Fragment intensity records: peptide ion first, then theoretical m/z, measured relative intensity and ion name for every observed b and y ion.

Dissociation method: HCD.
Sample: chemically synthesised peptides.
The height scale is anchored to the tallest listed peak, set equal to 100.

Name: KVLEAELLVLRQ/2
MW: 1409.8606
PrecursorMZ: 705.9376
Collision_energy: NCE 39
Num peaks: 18
147.076 20 y1
228.171 18 b2
303.178 12 y2
341.255 10 b3
416.262 18 y3
470.297 4 b4
498.310 2 b9++
515.330 22 y4
628.414 31 y5
670.377 4 b6
741.498 45 y6
783.461 2 b7
870.541 33 y7
896.545 4 b8
941.578 69 y8
1070.620 57 y9
1183.704 100 y10
1282.773 29 y11

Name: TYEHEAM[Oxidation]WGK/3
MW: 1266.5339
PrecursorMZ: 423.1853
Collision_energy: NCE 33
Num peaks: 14
147.113 93 y1
204.134 100 y2
265.118 75 b2
366.153 7 b6++
390.214 80 y3
437.697 97 y7++
502.219 23 y8++
531.220 10 b4
537.249 25 y4
583.750 25 y9++
608.286 53 y5
731.299 12 b6
737.329 68 y6
874.388 25 y7

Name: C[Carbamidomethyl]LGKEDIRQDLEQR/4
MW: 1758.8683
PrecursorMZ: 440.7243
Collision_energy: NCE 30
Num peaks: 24
175.119 23 y1
274.122 12 b2
303.178 87 y2
331.143 6 b3
405.864 28 b10+++
432.220 80 y3
459.238 1 b4
472.749 17 y7++
477.251 9 y11+++
486.750 2 b8++
496.258 54 y12+++
529.291 100 y8++
533.953 28 y13+++
545.304 21 y4
586.805 38 y9++
608.293 60 b10++
651.326 79 y10++
660.331 4 y5
664.835 7 b11++
703.308 7 b6
715.373 7 y11++
729.356 1 b12++
743.884 21 y12++
788.390 4 y6

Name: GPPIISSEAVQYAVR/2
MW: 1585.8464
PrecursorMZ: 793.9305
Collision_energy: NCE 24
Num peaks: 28
155.081 39 b2
175.119 10 y1
252.134 39 b3
274.187 7 y2
345.224 12 y3
365.218 57 b4
478.302 73 b5
508.288 16 y4
565.334 19 b6
636.346 23 y5
652.366 7 b7
716.893 13 y13++
735.415 17 y6
765.420 14 y14++
781.409 9 b8
806.452 27 y7
852.446 8 b9
935.495 19 y8
951.515 7 b10
1022.527 34 y9
1079.573 4 b11
1109.559 100 y10
1222.643 48 y11
1242.636 2 b12
1313.674 2 b13
1335.727 8 y12
1412.742 2 b14
1432.779 37 y13

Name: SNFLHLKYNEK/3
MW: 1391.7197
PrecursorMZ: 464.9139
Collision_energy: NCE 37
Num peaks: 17
147.113 52 y1
202.082 68 b2
276.155 25 y2
349.151 5 b3
390.198 48 y3
397.724 3 y6++
466.253 100 y7++
502.272 2 b8++
522.795 18 y8++
553.262 85 y4
596.330 16 y9++
599.294 2 b5
653.351 4 y10++
681.357 76 y5
794.441 66 y6
931.500 33 y7
1044.584 3 y8

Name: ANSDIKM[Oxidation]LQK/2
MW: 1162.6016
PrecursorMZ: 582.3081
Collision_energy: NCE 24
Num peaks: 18
147.113 71 y1
186.087 38 b2
273.119 17 b3
275.171 21 y2
388.146 33 b4
388.255 8 y3
388.739 4 y6++
489.768 100 y8++
501.230 21 b5
509.255 8 b9++
535.291 25 y4
546.790 46 y9++
663.386 54 y5
776.470 29 y6
889.445 29 b8
891.497 25 y7
978.529 46 y8
1017.503 46 b9

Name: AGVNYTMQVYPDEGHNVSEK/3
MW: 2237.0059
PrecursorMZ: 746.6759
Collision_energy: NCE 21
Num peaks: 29
129.066 3 b2
147.113 3 y1
228.134 34 b3
342.177 28 b4
363.187 7 y3
385.693 2 y7++
450.215 8 y8++
505.241 30 b5
556.254 56 y10++
576.299 3 y5
606.288 8 b6
637.786 54 y11++
687.320 21 y12++
737.329 8 b7
751.350 34 y13++
770.379 3 y7
816.870 52 y14++
865.387 5 b8
867.394 100 y15++
899.422 3 y8
948.925 46 y16++
964.456 10 b9
1005.947 59 y17++
1055.481 2 y18++
1083.992 2 y19++
1111.501 33 y10
1127.519 3 b10
1274.565 11 y11
1373.633 3 y12

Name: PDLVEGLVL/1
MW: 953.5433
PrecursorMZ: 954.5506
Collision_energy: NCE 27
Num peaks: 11
213.087 6 b2
231.170 2 y2
326.171 31 b3
425.239 34 b4
530.318 7 y5
554.282 37 b5
611.304 28 b6
629.387 3 y6
724.388 100 b7
742.471 1 y7
823.456 79 b8

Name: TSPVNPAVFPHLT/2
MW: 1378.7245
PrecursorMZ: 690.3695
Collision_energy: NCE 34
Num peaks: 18
189.087 10 b2
233.150 4 y2
286.140 6 b3
370.208 33 y3
385.208 8 b4
441.248 12 y8++
467.261 100 y4
498.269 4 y9++
499.251 3 b5
596.330 11 y11++
614.330 32 y5
713.398 8 y6
766.409 2 b8
784.435 6 y7
881.488 48 y8
995.531 17 y9
1094.599 3 y10
1191.652 3 y11

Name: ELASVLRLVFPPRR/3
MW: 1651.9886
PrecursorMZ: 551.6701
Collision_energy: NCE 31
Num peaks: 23
175.119 31 y1
243.134 23 b2
263.166 21 y4++
314.171 3 b3
331.220 1 y2
336.701 11 y5++
428.273 11 y3
441.774 4 b8++
442.777 2 y7++
520.827 2 y8++
525.326 29 y4
564.842 1 b10++
577.369 10 y9++
626.904 10 y10++
670.420 40 y11++
672.394 12 y5
705.938 100 y12++
739.946 5 b13++
762.480 8 y13++
769.457 2 b7
882.541 5 b8
981.609 6 b9
1128.678 4 b10

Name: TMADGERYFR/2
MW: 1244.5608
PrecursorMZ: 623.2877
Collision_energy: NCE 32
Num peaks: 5
175.119 19 y1
233.095 15 b2
414.212 100 y6++
507.244 4 y8++
1071.456 4 b9

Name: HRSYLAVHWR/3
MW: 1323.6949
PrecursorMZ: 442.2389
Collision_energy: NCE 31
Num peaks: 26
147.587 1 b2++
175.119 26 y1
191.103 4 b3++
249.632 63 y3++
272.635 22 b4++
294.167 4 b2
299.166 17 y4++
329.177 35 b5++
334.685 8 y5++
361.198 52 y2
364.696 45 b6++
381.199 4 b3
391.227 3 y6++
414.230 7 b7++
482.759 6 b8++
498.257 100 y3
516.275 10 y8++
544.263 37 b4
594.325 7 y9++
597.326 45 y4
657.347 26 b5
668.363 45 y5
728.384 60 b6
781.447 4 y6
827.452 30 b7
964.511 2 b8

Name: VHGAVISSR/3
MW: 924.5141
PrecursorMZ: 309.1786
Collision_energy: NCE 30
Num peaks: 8
175.119 43 y1
237.135 28 b2
262.151 14 y2
294.156 28 b3
349.183 100 y3
365.193 62 b4
462.267 15 y4
464.262 30 b5